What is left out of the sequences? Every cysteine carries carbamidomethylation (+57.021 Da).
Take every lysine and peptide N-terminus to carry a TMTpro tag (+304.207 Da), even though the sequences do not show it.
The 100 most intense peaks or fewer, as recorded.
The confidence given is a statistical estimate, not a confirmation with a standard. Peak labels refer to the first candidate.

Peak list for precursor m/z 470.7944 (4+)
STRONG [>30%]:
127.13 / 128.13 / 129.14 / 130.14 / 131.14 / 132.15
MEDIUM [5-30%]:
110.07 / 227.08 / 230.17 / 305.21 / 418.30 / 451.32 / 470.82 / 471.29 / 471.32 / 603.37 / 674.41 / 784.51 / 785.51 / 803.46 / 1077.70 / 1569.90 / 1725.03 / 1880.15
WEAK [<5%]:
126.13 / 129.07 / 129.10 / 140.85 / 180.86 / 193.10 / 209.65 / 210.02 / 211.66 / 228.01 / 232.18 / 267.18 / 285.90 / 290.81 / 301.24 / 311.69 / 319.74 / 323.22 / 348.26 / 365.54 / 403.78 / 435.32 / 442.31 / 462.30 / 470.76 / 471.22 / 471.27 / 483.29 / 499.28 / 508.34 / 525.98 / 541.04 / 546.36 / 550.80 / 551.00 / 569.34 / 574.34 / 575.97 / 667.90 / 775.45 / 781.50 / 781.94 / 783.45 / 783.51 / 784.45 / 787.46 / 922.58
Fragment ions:
* 110.07 = immonium H
* 126.13 = reporter ion
* 127.13 = reporter ion
* 128.13 = reporter ion
* 129.07 = int(GA)
* 129.14 = reporter ion
* 130.14 = reporter ion
* 131.14 = reporter ion
* 132.15 = reporter ion
* 305.21 = whole tag
* 418.30 = b1
* 442.31 = y2^2+
* 451.32 = y1
* 499.28 = b7^2+
* 546.36 = b2
* 603.37 = b3
* 667.90 = y7^2+
* 674.41 = b4
* 803.46 = b5
* 1077.70 = y4
* 1880.15 = precursor
Peptide matches: {"LQGAEHGKK": "confident"}
Elemental formula: C65[13C]21H145N17[15N]6O22 | Precursor error: +1.3 ppm | Precursor neutral mass: 1879.148 Da | Residues the ladder does not order: H6-G7

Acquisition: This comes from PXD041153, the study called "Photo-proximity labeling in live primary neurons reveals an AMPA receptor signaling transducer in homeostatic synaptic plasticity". This sample is of Rattus norvegicus origin. Conditions of this sample: material: primary neurons. The enzyme used for digestion was trypsin. MS/MS acquired on Orbitrap Exploris 480. The peak lists were processed by MaxQuant, which moves fragments of known charge to their 1+ m/z.